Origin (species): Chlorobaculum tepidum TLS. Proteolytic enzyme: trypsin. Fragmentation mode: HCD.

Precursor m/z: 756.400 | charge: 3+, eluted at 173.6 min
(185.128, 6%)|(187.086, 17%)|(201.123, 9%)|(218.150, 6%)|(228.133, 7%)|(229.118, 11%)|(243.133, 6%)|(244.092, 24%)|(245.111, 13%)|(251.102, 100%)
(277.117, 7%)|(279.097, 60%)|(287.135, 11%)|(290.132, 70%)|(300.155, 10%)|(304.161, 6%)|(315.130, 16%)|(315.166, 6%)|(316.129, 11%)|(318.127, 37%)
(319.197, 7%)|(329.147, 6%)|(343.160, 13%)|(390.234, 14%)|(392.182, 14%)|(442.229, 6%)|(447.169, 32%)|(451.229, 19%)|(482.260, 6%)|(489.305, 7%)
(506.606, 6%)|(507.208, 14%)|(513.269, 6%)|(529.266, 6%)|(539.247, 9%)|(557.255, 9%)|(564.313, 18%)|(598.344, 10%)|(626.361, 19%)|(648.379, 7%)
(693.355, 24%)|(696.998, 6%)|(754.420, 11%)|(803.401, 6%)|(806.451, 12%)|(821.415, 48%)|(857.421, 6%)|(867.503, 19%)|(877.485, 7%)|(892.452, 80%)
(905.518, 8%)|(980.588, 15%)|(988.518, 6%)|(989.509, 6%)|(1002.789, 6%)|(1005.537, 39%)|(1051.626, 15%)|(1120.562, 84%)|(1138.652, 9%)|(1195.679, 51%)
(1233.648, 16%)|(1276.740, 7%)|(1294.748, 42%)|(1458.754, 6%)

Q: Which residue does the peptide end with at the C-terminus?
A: K = lysine.

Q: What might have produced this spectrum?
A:
* MWELADGAVVGSALLQHVATAK [confident, 99%]

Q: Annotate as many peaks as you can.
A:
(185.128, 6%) none|(187.086, 17%) none|(201.123, 9%) y2-NH3|(218.150, 6%) y2|(228.133, 7%) int. GAV|(229.118, 11%) none|(243.133, 6%) none|(244.092, 24%) int. ADG|(245.111, 13%) none|(251.102, 100%) none
(277.117, 7%) none|(279.097, 60%) none|(287.135, 11%) none|(290.132, 70%) a2|(300.155, 10%) int. LAD|(304.161, 6%) none|(315.130, 16%) int. ADGA|(315.166, 6%) int. VGSA|(316.129, 11%) none|(318.127, 37%) b2
(319.197, 7%) y3|(329.147, 6%) none|(343.160, 13%) int. DGAV|(390.234, 14%) y4|(392.182, 14%) none|(442.229, 6%) none|(447.169, 32%) b3|(451.229, 19%) none|(482.260, 6%) none|(489.305, 7%) y5
(506.606, 6%) none|(507.208, 14%) none|(513.269, 6%) none|(529.266, 6%) none|(539.247, 9%) none|(557.255, 9%) none|(564.313, 18%) none|(598.344, 10%) y12^2+|(626.361, 19%) y6|(648.379, 7%) none
(693.355, 24%) none|(696.998, 6%) none|(754.420, 11%) y7|(803.401, 6%) none|(806.451, 12%) none|(821.415, 48%) none|(857.421, 6%) none|(867.503, 19%) y8|(877.485, 7%) none|(892.452, 80%) none
(905.518, 8%) none|(980.588, 15%) y9|(988.518, 6%) none|(989.509, 6%) none|(1002.789, 6%) none|(1005.537, 39%) none|(1051.626, 15%) y10|(1120.562, 84%) none|(1138.652, 9%) y11|(1195.679, 51%) y12
(1233.648, 16%) none|(1276.740, 7%) y13-H2O|(1294.748, 42%) y13|(1458.754, 6%) none
Probable co-eluting peptide: DYLDLAQEIFER, 2+, precursor 756.37. Ions: b2 279.097, y2 304.161, b3 392.182, y3 451.229, b4 507.208, y4 564.313, y5 693.355, y6 821.415, y7 892.452, y8 1005.537, y9 1120.562, y10 1233.648